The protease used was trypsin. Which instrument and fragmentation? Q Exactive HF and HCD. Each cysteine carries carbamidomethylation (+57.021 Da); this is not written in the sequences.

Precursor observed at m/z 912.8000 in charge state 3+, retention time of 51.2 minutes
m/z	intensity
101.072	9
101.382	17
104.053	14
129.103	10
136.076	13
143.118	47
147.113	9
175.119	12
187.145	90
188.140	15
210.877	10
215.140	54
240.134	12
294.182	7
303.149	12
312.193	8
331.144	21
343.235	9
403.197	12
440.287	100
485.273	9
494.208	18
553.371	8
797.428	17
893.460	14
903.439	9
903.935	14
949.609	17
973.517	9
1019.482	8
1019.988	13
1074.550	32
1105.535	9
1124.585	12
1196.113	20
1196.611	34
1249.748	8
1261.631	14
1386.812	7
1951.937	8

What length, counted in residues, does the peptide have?
Peptide length = 25 residues.

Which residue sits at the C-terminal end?
Lysine, i.e. K.

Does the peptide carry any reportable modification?
No, none.

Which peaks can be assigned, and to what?
147.113,y1+
343.235,y3+
440.287,y4+
553.371,y5+
949.609,y9+
1249.748,y12+
1386.812,y13+
973.517,y17++
1074.550,y19++
1196.113,y22++
1261.631,y23++
215.140,b2+
403.197,b4+
129.103,y1-H2O+
187.145,a2+
294.182,int. PPV
104.053,imm M
136.076,imm Y
1196.611,y22++ isotope

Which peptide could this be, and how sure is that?
TLMGSVSDYCVHHSNVPVTVIPPVK - very high, 99%

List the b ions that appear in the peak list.
b2 and b4.

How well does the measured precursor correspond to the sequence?
The calculated m/z equals 912.7998; accordingly, the error equals +0.2 ppm.